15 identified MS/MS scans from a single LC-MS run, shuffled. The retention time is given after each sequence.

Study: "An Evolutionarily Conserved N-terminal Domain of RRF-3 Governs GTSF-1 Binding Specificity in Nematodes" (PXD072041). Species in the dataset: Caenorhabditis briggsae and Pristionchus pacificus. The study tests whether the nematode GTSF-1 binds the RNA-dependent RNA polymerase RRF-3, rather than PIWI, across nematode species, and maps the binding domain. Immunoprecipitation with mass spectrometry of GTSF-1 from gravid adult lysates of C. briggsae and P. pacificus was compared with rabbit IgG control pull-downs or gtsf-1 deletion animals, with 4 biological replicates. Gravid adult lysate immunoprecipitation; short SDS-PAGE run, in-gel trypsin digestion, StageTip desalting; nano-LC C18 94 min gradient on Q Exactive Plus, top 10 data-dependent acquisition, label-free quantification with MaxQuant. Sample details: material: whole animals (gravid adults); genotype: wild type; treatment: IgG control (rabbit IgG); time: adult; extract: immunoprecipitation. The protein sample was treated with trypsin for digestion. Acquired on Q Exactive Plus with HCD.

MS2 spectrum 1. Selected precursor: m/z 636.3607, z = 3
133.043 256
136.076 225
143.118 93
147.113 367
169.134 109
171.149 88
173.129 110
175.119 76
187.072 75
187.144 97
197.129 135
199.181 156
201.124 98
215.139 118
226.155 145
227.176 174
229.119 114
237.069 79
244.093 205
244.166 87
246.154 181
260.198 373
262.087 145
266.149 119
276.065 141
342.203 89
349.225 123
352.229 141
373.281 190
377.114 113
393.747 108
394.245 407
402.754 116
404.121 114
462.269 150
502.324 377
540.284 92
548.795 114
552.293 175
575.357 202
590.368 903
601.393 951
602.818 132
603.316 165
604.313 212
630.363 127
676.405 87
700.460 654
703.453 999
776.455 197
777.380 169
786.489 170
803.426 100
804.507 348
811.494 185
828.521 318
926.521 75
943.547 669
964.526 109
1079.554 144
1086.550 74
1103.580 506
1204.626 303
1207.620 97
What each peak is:
- y1 +K, 147.11
- y2 +L, 260.20
- y3 +I, 373.28
- y3 2+, 187.14
- y4 +E, 502.32
- y5 +V, 601.39
- y6 +V, 700.46
- y7 +Q, 828.52
- y8 +D, 943.55
- y9 +C(+57.02), 1103.58
- y9 2+, 552.29
- y10 +T, 1204.63
- y10 2+, 602.82
- b2 +KP, 226.16
- b4 +PA, 394.25
- b5 2+ +P, 246.15
- b6 +V, 590.37
- b7 +L, 703.45
- b7 2+, 352.23
- b8 +T, 804.51
- b8 2+, 402.75
- b9 +C(+57.02), 964.53
- b10 +D, 1079.55
- b10 2+, 540.28
- b11 +Q, 1207.62
- b11 2+, 604.31
- y7-NH3, 811.49
- y8-NH3, 926.52
- y9-NH3, 1086.55
- b8-H2O, 786.49
- b8-H2O 2+, 393.75
- precursor-H2O 3+, 630.36
- int PV-CO, 169.13
- int PV, 197.13
- int IL-CO, 199.18
- int VE-CO, 201.12
- int LT, 215.14
- int IL, 227.18
- int VE, 229.12
- int DQ, 244.09
- int TC(+57.02), 262.09
- int PPA, 266.15
- int C(+57.02)D, 276.07
- int VEI, 342.20
- int TC(+57.02)D, 377.11
- int C(+57.02)DQ, 404.12
- int PPAPV, 462.27
- int PPAPVL, 575.36
- imm. C(cam), 133.04
- y10 2+ isotope, 603.32
Likeliest peptide: KPPAPVLTC(+57.02)DQVVEILK (confidence 99%)
tR = 81.6 min

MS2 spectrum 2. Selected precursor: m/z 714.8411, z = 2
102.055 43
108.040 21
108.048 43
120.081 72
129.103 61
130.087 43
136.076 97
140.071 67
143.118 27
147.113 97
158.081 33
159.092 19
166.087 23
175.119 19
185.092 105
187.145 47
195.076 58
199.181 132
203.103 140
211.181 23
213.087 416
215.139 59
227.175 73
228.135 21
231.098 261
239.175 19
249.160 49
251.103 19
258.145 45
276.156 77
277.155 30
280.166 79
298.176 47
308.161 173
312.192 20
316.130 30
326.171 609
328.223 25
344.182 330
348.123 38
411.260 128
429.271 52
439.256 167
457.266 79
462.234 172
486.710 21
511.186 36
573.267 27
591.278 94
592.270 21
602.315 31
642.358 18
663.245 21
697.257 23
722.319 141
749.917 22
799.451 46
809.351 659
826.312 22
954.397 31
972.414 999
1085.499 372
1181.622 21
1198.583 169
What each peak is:
- y1 +K, 147.11
- y2 +E, 276.16
- y3 +W, 462.23
- y4 +E, 591.28
- y5 +M, 722.32
- y6 +S, 809.35
- y7 +Y, 972.41
- y7 2+, 486.71
- y8 +L, 1085.50
- y9 +L, 1198.58
- b2 +ET, 231.10
- b3 +L, 344.18
- b4 +L, 457.27
- y1-H2O, 129.10
- y1-NH3, 130.09
- y2-H2O, 258.15
- y4-H2O, 573.27
- y7-H2O, 954.40
- b2-H2O, 213.09
- b3-H2O, 326.17
- b4-H2O, 439.26
- b5-H2O, 602.32
- a1, 102.06
- a2, 203.10
- a4, 429.27
- int TL-CO, 187.15
- int LL-CO, 199.18
- int TL, 215.14
- int LL, 227.18
- int LY-CO, 249.16
- int YS, 251.10
- int LY, 277.16
- int EW, 316.13
- int TLL, 328.22
- int SME, 348.12
- int YSME, 511.19
- imm. Y, 136.08
- imm. W, 159.09
Likeliest peptide: ETLLYSMEWEK (confidence 99%)
tR = 82.7 min

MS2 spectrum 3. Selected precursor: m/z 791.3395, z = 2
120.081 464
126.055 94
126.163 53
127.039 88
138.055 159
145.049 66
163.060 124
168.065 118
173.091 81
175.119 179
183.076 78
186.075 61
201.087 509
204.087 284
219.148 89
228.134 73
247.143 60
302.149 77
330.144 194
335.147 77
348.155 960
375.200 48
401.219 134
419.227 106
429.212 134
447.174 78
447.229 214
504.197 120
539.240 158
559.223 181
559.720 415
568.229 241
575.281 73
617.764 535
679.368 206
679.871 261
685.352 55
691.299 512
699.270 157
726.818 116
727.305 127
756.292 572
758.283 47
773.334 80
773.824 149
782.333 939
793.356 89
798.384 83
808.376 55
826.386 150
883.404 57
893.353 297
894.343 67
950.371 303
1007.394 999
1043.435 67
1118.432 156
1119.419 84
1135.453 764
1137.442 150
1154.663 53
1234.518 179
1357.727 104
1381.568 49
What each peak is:
- y1 +R, 175.12
- y2 +C(+57.02), 335.15
- y4 +GF, 539.24
- y5 +C(+57.02), 699.27
- y6 +G, 756.29
- y7 +H, 893.35
- y7 2+, 447.17
- y8 +G, 950.37
- y9 +G, 1007.39
- y9 2+, 504.20
- y10 +Q, 1135.45
- y10 2+, 568.23
- y11 +V, 1234.52
- y11 2+, 617.76
- y12 2+ +F, 691.30
- y13 2+ +A, 726.82
- b2 +EA, 201.09
- b3 +F, 348.16
- b4 +V, 447.23
- b5 +Q, 575.28
- b8 +GGH, 826.39
- b9 +G, 883.40
- b10 +C(+57.02), 1043.44
- y10-NH3, 1118.43
- y10-NH3 2+, 559.72
- b2-H2O, 183.08
- b3-H2O, 330.14
- b4-H2O, 429.21
- b8-H2O, 808.38
- a2, 173.09
- a4, 419.23
- a8, 798.38
- precursor-H2O 2+, 782.33
- int FV-CO, 219.15
- int VQ, 228.13
- int FV, 247.14
- int FVQ, 375.20
- imm. F, 120.08
Likeliest peptide: EAFVQGGHGC(+57.02)GFC(+57.02)R (confidence 99%)
tR = 44.8 min

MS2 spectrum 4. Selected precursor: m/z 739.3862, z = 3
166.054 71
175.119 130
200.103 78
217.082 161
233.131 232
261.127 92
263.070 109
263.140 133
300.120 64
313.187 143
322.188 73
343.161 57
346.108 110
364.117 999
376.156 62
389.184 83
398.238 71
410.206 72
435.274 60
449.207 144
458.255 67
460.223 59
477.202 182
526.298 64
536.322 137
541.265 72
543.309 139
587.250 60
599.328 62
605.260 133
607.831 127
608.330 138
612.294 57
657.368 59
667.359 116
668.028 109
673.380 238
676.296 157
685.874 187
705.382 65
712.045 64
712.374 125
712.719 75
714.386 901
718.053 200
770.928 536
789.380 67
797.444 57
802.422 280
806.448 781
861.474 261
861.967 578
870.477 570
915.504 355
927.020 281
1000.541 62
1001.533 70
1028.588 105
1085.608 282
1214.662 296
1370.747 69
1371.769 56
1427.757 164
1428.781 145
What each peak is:
- y1 +R, 175.12
- y2 +F, 322.19
- y3 +L, 435.27
- y4 +T, 536.32
- y5 +H, 673.38
- y6 +E, 802.42
- y7 +L, 915.50
- y7 2+, 458.26
- y8 +I, 1028.59
- y9 +G, 1085.61
- y9 2+, 543.31
- y10 +E, 1214.66
- y10 2+, 607.83
- y11 2+ +V, 657.37
- y12 +G, 1370.75
- y12 2+, 685.87
- y13 +G, 1427.76
- y13 2+, 714.39
- y14 2+ +L, 770.93
- y15 2+ +A, 806.45
- y16 2+ +Q, 870.48
- y17 2+ +I, 927.02
- y18 2+ +M(+15.99), 1000.54
- y18 3+, 667.36
- b2 +TD, 217.08
- b3 +M(+15.99), 364.12
- b4 +I, 477.20
- b5 +Q, 605.26
- b6 +A, 676.30
- b7 +L, 789.38
- y13-H2O 2+, 705.38
- y15-H2O 2+, 797.44
- y16-H2O 2+, 861.47
- y16-NH3 2+, 861.97
- b3-CH4SO, 300.12
- b3-H2O, 346.11
- b5-CH4SO, 541.27
- b5-H2O, 587.25
- a4, 449.21
- precursor-CH4SO 3+, 718.05
- int QA, 200.10
- int M(+15.99)I-CO, 233.13
- int M(+15.99)I, 261.13
- int DM(+15.99), 263.07
- int IQA, 313.19
- int GGVE, 343.16
- int DM(+15.99)I, 376.16
- int M(+15.99)IQ, 389.18
- int M(+15.99)IQA, 460.22
- y10 2+ isotope, 608.33
Likeliest peptide: TDM(+15.99)IQALGGVEGILEHTLFR (confidence 99%)
tR = 95.1 min

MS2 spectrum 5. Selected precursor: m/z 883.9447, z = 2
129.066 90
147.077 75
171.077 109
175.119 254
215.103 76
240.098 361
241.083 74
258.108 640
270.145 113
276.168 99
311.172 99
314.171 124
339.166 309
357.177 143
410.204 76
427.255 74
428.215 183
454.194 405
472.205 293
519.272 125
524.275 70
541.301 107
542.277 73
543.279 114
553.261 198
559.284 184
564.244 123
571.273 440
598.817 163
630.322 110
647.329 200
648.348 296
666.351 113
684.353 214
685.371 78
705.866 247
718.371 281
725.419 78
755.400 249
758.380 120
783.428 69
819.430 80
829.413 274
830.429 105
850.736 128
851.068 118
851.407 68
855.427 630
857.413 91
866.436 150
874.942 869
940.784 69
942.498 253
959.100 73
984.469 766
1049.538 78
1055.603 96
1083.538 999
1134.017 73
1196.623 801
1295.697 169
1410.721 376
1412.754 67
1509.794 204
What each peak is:
- y1 +R, 175.12
- y4 +C(+57.02)LA, 519.27
- y5 +Q, 647.33
- y6 +A, 718.37
- y7 +H, 855.43
- y7 2+, 428.22
- y8 +E, 984.47
- y9 +V, 1083.54
- y9 2+, 542.28
- y10 +I, 1196.62
- y10 2+, 598.82
- y11 +V, 1295.70
- y11 2+, 648.35
- y12 +D, 1410.72
- y12 2+, 705.87
- y13 +V, 1509.79
- y13 2+, 755.40
- y14 2+ +Q, 819.43
- b2 +EQ, 258.11
- b3 +V, 357.18
- b4 +D, 472.21
- b5 +V, 571.27
- b6 +I, 684.35
- b7 +V, 783.43
- b9 +EH, 1049.54
- b2-H2O, 240.10
- b2-NH3, 241.08
- b3-H2O, 339.17
- b4-H2O, 454.19
- b5-H2O, 553.26
- b6-H2O, 666.35
- a5, 543.28
- precursor-H2O 2+, 874.94
- int VD, 215.10
- int VDV, 314.17
- int VDVI, 427.26
Likeliest peptide: EQVDVIVEHAQC(+57.02)LAR (confidence 99%)
tR = 74.5 min

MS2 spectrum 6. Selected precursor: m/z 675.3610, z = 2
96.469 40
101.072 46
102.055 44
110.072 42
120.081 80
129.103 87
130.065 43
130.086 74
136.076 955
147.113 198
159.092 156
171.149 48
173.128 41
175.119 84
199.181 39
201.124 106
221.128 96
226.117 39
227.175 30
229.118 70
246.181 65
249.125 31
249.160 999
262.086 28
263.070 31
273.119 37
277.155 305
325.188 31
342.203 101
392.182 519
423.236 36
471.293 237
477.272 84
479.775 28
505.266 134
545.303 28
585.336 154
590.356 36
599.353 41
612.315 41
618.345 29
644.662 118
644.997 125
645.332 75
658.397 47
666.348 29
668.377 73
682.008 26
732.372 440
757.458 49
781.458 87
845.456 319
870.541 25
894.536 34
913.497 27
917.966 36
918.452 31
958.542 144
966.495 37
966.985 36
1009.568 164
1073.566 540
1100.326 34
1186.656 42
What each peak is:
- y1 +K, 147.11
- y2 +V, 246.18
- y4 +PQ, 471.29
- y5 +N, 585.34
- y6 +M(+15.99), 732.37
- y7 +I, 845.46
- y7 2+, 423.24
- y8 +L, 958.54
- y8 2+, 479.78
- y9 +D, 1073.57
- y10 +L, 1186.66
- b2 +YL, 277.16
- b3 +D, 392.18
- b4 +L, 505.27
- b5 +I, 618.35
- y1-H2O, 129.10
- y1-NH3, 130.09
- y6-CH4SO, 668.38
- y7-CH4SO, 781.46
- y8-CH4SO, 894.54
- y9-CH4SO, 1009.57
- a2, 249.16
- a4, 477.27
- a5, 590.36
- int LI-CO, 199.18
- int LD-CO, 201.12
- int PQ, 226.12
- int LI, 227.18
- int LD, 229.12
- int M(+15.99)N, 262.09
- int PQV, 325.19
- int LDL, 342.20
- imm. Q, 101.07
- imm. Y, 136.08
Likeliest peptide: YLDLIM(+15.99)NPQVK (confidence 99%)
tR = 76.6 min

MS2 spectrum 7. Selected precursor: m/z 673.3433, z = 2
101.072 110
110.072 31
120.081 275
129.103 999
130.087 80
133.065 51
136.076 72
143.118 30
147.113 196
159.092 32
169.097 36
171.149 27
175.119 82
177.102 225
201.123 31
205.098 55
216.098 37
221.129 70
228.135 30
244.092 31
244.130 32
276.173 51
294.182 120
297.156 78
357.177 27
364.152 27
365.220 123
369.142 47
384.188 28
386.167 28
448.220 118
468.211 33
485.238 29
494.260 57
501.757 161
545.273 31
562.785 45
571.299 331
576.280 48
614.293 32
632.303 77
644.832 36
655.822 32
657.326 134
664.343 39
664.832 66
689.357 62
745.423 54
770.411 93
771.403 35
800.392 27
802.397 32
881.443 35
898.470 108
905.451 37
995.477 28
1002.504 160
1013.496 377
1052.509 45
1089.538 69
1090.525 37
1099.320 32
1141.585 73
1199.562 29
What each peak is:
- y1 +K, 147.11
- y2 +F, 294.18
- y3 +A, 365.22
- y4 +E, 494.26
- y5 +Y, 657.33
- y6 +I, 770.41
- y7 +Q, 898.47
- y8 +D, 1013.50
- y9 +K, 1141.59
- y9 2+, 571.30
- y10 2+ +F, 644.83
- b2 +GF, 205.10
- b4 +KD, 448.22
- b5 +Q, 576.28
- b6 +I, 689.36
- b9 +YEA, 1052.51
- b10 +F, 1199.56
- y1-H2O, 129.10
- y1-NH3, 130.09
- y2-H2O, 276.17
- y7-NH3, 881.44
- y8-H2O, 995.48
- y9-NH3 2+, 562.79
- a2, 177.10
- precursor-H2O 2+, 664.34
- precursor-NH3 2+, 664.83
- int DQ-CO, 216.10
- int DQ, 244.09
- int KD, 244.13
- int DQI, 357.18
- int YEA, 364.15
- imm. Q, 101.07
- imm. F, 120.08
- imm. Y, 136.08
Likeliest peptide: GFKDQIYEAFK (confidence 99%)
tR = 75.3 min

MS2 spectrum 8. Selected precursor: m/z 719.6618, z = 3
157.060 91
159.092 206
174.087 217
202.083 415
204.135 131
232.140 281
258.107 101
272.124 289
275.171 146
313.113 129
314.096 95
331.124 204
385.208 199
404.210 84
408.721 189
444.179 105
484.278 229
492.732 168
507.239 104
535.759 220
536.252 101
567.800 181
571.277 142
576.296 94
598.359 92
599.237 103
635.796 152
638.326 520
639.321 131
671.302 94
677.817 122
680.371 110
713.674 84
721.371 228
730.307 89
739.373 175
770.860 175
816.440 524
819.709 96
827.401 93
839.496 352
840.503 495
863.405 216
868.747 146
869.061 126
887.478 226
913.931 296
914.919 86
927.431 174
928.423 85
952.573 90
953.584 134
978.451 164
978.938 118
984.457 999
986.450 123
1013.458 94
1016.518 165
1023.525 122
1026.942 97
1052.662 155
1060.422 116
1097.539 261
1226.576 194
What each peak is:
- y2 +GK, 204.14
- y3 +A, 275.17
- y4 +E, 404.21
- y6 +PH, 638.33
- y7 +T, 739.37
- y9 +GM, 927.43
- y10 +G, 984.46
- y10 2+, 492.73
- y11 +I, 1097.54
- y12 +E, 1226.58
- y13 2+ +Q, 677.82
- y14 2+ +W, 770.86
- y16 2+ +GQ, 863.41
- y17 2+ +T, 913.93
- y18 2+ +E, 978.45
- b2 +NS, 202.08
- b3 +E, 331.12
- b9, 1060.42
- y7-H2O, 721.37
- y19-NH3 2+, 1013.46
- b3-H2O, 313.11
- b3-NH3, 314.10
- b6-H2O, 599.24
- a2, 174.09
- int QE, 258.11
- imm. W, 159.09
Likeliest peptide: NSETGQWQEIGGMTPHEAGK (confidence 99%)
tR = 63.9 min

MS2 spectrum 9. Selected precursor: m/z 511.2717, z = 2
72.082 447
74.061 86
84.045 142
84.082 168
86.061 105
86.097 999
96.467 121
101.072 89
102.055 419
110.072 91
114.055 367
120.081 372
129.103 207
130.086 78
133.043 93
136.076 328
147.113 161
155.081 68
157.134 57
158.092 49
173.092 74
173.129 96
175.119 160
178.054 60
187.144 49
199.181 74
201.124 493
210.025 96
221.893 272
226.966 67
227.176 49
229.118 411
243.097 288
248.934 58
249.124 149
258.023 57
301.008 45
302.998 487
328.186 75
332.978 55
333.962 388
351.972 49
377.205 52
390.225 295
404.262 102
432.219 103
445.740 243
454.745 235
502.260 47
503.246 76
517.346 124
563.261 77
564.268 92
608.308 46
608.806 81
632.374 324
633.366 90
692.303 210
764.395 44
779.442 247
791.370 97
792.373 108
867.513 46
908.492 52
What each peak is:
- y1 +K, 147.11
- y3 +TR, 404.26
- y4 +L, 517.35
- y5 +D, 632.37
- y6 +F, 779.44
- y6 2+, 390.23
- y7 +E, 908.49
- y7 2+, 454.75
- b1 +(+42.01)-A, 114.06
- b2 +E, 243.10
- y1-H2O, 129.10
- y1-NH3, 130.09
- y7-H2O 2+, 445.74
- a1, 86.06
- precursor-H2O 2+, 502.26
- imm. T, 74.06
- imm. E-H2O, 84.05
- imm. K-NH3, 84.08
- imm. L/I, 86.10
- imm. E, 102.06
- imm. F, 120.08
Likeliest peptide: (+42.01)-AEFDLTRK (confidence 99%)
tR = 62.2 min

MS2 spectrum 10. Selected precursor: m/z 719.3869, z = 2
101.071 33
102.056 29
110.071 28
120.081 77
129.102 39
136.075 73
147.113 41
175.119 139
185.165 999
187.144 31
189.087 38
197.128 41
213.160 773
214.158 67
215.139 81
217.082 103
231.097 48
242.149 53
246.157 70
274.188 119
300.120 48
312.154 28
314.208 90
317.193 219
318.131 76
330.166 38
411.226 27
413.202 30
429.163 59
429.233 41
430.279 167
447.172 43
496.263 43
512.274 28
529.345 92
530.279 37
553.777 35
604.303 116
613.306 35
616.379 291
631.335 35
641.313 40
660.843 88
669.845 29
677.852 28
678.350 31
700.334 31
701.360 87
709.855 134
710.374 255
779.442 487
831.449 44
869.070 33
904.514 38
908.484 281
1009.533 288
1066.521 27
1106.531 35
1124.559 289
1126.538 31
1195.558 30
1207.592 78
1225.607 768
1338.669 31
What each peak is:
- y1 +R, 175.12
- y2 +A, 246.16
- y3 +A, 317.19
- y4 +I, 430.28
- y5 +V, 529.35
- y6 +S, 616.38
- y7 +Y, 779.44
- y8 +E, 908.48
- y9 +T, 1009.53
- y10 +D, 1124.56
- y11 +T, 1225.61
- y11 2+, 613.31
- y12 2+ +L, 669.85
- b2 +VL, 213.16
- b3 +T, 314.21
- b4 +D, 429.23
- b5 +T, 530.28
- y9-H2O 2+, 496.26
- y10-H2O 2+, 553.78
- y11-H2O, 1207.59
- y11-H2O 2+, 604.30
- y12-H2O 2+, 660.84
- b4-H2O, 411.23
- b5-H2O, 512.27
- b6-H2O, 641.31
- a2, 185.17
- precursor-H2O 2+, 710.37
- int LT-CO, 187.14
- int TD-CO, 189.09
- int LT-H2O, 197.13
- int LT, 215.14
- int TD, 217.08
- int TE, 231.10
- int TDT-H2O, 300.12
- int LTD-H2O, 312.15
- int TDT, 318.13
- int LTD, 330.17
- int TDTE, 447.17
- imm. E, 102.06
- imm. Y, 136.08
Likeliest peptide: VLTDTEYSVIAAR (confidence 99%)
tR = 71.5 min

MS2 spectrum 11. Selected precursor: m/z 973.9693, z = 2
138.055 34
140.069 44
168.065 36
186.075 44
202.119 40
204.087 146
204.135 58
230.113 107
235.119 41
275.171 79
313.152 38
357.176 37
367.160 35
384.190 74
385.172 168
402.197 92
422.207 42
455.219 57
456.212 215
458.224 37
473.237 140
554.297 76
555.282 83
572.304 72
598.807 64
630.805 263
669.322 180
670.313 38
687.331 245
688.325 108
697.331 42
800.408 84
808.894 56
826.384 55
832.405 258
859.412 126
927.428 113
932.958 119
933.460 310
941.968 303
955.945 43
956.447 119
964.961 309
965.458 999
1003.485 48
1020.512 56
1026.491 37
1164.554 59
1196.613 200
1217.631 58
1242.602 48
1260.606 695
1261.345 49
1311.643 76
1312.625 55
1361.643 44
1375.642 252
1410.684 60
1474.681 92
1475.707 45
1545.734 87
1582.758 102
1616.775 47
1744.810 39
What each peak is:
- y2 +GK, 204.14
- y3 +A, 275.17
- y4 +M(+15.99), 422.21
- y6 +QF, 697.33
- y7 +E, 826.38
- y8 +T, 927.43
- y9 +V, 1026.49
- y11 +PH, 1260.61
- y11 2+, 630.81
- y12 +D, 1375.64
- y12 2+, 688.33
- y13 +V, 1474.68
- y14 +A, 1545.73
- y15 +A, 1616.78
- y15 2+, 808.89
- y16 2+ +T, 859.41
- b2 +QT, 230.11
- b4 +TA, 402.20
- b5 +A, 473.24
- b6 +V, 572.30
- b7 +D, 687.33
- b10 +PHV, 1020.51
- y11-CH4SO, 1196.61
- y11-H2O, 1242.60
- y11-CH4SO 2+, 598.81
- b3-H2O, 313.15
- b4-H2O, 384.19
- b4-NH3, 385.17
- b5-H2O, 455.22
- b5-NH3, 456.21
- b6-H2O, 554.30
- b6-NH3, 555.28
- b7-H2O, 669.32
- b7-NH3, 670.31
- b10-NH3, 1003.49
- b13-NH3, 1361.64
- a2, 202.12
- precursor-CH4SO 2+, 941.97
- precursor-H2O 2+, 964.96
- precursor-NH3 2+, 965.46
- int PH, 235.12
- int AAVD, 357.18
- int VTEQ, 458.22
Likeliest peptide: QTTAAVDPHVTEQFM(+15.99)AGK (confidence 99%)
tR = 56.6 min

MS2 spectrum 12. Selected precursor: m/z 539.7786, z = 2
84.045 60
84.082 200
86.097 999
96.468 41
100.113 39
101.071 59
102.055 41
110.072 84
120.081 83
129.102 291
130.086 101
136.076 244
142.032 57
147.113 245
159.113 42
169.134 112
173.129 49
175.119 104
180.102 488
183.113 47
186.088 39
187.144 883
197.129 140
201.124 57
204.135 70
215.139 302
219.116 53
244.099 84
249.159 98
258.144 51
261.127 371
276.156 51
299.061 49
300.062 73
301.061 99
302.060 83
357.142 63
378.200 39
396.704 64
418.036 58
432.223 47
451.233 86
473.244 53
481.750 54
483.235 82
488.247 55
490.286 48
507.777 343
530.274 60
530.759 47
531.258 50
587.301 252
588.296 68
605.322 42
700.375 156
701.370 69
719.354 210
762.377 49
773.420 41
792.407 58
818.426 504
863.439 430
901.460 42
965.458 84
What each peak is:
- y1 +K, 147.11
- y2 +E, 276.16
- y4 +TI, 490.29
- y5 +D, 605.32
- y6 +N, 719.35
- y7 +V, 818.43
- y8 +M(+15.99), 965.46
- y8 2+, 483.24
- b2 +LM(+15.99), 261.13
- y1-H2O, 129.10
- y1-NH3, 130.09
- y2-H2O, 258.14
- y5-H2O, 587.30
- y5-NH3, 588.30
- y8-CH4SO, 901.46
- y8-CH4SO 2+, 451.23
- b2-CH4SO, 197.13
- precursor-CH4SO 2+, 507.78
- precursor-NH3 2+, 531.26
- imm. E-H2O, 84.05
- imm. K-NH3, 84.08
- imm. L/I, 86.10
- imm. E, 102.06
Likeliest peptide: LM(+15.99)VNDTIEK (confidence 99%)
tR = 44.2 min

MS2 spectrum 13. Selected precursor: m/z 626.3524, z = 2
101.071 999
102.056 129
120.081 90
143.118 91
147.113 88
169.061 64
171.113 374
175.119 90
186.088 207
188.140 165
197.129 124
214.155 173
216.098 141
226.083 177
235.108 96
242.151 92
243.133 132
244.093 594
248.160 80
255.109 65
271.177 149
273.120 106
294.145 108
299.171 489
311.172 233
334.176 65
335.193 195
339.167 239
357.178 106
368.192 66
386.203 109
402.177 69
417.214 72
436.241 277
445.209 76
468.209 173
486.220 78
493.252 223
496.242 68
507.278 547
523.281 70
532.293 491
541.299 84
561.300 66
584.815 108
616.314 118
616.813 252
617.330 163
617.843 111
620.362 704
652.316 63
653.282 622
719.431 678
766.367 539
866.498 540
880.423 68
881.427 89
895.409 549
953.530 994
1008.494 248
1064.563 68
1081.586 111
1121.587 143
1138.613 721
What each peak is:
- y1 +K, 147.11
- y2 +T, 248.16
- y3 +S, 335.19
- y4 +T, 436.24
- y5 +A, 507.28
- y6 +I, 620.36
- y7 +V, 719.43
- y8 +F, 866.50
- y9 +S, 953.53
- y10 +Q, 1081.59
- y10 2+, 541.30
- y11 +G, 1138.61
- b2 +IG, 171.11
- b3 +Q, 299.17
- b4 +S, 386.20
- y10-NH3, 1064.56
- y10-H2O 2+, 532.29
- y11-NH3, 1121.59
- y11-NH3 2+, 561.30
- b4-H2O, 368.19
- a2, 143.12
- a3, 271.18
- precursor-NH3 2+, 617.84
- int GQ, 186.09
- int QS, 216.10
- int SF, 235.11
- int GQS-H2O, 255.11
- int GQS, 273.12
- int SFV, 334.18
- imm. Q, 101.07
- imm. F, 120.08
Likeliest peptide: IGQSFVIATSTK (confidence 99%)
Apparently also in the isolation window: ENIEIC(+57.02)GNFR, 2+, precursor 626.29. Ions: y1 175.12, b2 244.09, b3 357.18, b4 486.22, y4 493.25, y5 653.28, y6 766.37, y7 895.41, y8 1008.49
tR = 63.6 min

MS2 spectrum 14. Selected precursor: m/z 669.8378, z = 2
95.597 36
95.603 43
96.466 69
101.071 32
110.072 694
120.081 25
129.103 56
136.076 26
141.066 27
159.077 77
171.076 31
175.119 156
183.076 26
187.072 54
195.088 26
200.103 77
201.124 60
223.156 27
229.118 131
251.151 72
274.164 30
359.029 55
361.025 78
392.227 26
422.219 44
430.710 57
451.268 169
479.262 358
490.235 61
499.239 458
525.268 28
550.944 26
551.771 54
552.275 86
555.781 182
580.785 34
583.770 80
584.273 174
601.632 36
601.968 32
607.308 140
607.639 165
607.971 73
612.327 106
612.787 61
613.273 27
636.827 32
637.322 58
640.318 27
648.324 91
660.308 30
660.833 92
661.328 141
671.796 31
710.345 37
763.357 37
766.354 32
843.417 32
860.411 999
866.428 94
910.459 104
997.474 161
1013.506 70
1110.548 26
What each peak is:
- y1 +R, 175.12
- y5, 648.32
- y6 +D, 763.36
- y7 +P, 860.41
- y7 2+, 430.71
- y8 +H, 997.47
- y8 2+, 499.24
- y9 +L, 1110.55
- y9 2+, 555.78
- y10 2+ +L, 612.33
- b2 +DL, 229.12
- b4 +LH, 479.26
- y8-H2O 2+, 490.24
- a2, 201.12
- a4, 451.27
- precursor-H2O 2+, 660.83
- precursor-NH3 2+, 661.33
- int LH-CO, 223.16
- int LH, 251.15
- imm. H, 110.07
Likeliest peptide: DLLHPDSEKER (confidence 99%)
tR = 34.9 min

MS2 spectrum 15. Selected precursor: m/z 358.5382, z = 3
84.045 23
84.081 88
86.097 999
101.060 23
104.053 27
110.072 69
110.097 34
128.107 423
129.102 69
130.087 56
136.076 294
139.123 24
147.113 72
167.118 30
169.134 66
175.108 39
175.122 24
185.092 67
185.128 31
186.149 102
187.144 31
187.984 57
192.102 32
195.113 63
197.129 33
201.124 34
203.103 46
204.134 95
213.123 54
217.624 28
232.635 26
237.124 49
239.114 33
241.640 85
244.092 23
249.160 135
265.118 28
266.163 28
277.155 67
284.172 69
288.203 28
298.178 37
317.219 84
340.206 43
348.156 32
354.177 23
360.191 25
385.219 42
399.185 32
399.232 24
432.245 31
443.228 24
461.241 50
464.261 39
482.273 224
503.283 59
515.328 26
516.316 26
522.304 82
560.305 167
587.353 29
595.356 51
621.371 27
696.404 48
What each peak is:
- y1 +K, 147.11
- y2 +H, 284.17
- y3 +T, 385.22
- y4 +P, 482.27
- y4 2+, 241.64
- y5 +L, 595.36
- y6 +T, 696.40
- y7 2+ +T, 399.23
- b2 +LY, 277.16
- y1-H2O, 129.10
- y1-NH3, 130.09
- y2-H2O, 266.16
- y4-H2O, 464.26
- y4-H2O 2+, 232.64
- b3-H2O, 360.19
- b4-H2O, 461.24
- a2, 249.16
- int TT-CO, 175.11
- int TT-H2O, 185.09
- int TT, 203.10
- int YT-CO, 237.12
- int TH, 239.11
- int YT, 265.12
- imm. K-NH3, 84.08
- imm. L/I, 86.10
- imm. H, 110.07
- imm. Y, 136.08
Likeliest peptide: LYTTLPTHK (confidence 99%)
tR = 41.8 min